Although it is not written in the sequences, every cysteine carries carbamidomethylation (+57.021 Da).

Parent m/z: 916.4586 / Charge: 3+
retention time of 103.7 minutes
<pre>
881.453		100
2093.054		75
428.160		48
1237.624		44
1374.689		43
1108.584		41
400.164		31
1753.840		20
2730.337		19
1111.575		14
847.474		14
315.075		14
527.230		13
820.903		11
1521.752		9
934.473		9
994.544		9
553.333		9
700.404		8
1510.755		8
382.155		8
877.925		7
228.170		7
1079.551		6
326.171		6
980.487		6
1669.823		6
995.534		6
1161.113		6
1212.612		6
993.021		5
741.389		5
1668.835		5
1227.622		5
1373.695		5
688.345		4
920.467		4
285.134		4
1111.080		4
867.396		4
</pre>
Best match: CN(-nh3)GLVKPDIVFFHENLPSLFFDR
How sure: more likely than not, 75%
Peaks accounted for:
881.453  y7
994.544  y8
1108.584  y9
1237.624  y10
1374.689  y11
1521.752  y12
1668.835  y13
2093.054  y17
1111.080  y18^2+
315.075  b3
428.160  b4
527.230  b5
867.396  b8
980.487  b9
1079.551  b10
1373.695  b12
1510.755  b13
1753.840  b15
400.164  a4
228.170  int(VK)
285.134  int(FH)
326.171  int(PDI)

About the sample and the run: The analysed material came from Sordaria macrospora. Conditions of this sample: strain: R19027 (wild type); genotype: wild type; genome: PRJNA391581; material: mycelium; time: 7 days; medium: BMM liquid medium; method: trypsin digestion, pH 8. Protein digestion was performed with trypsin.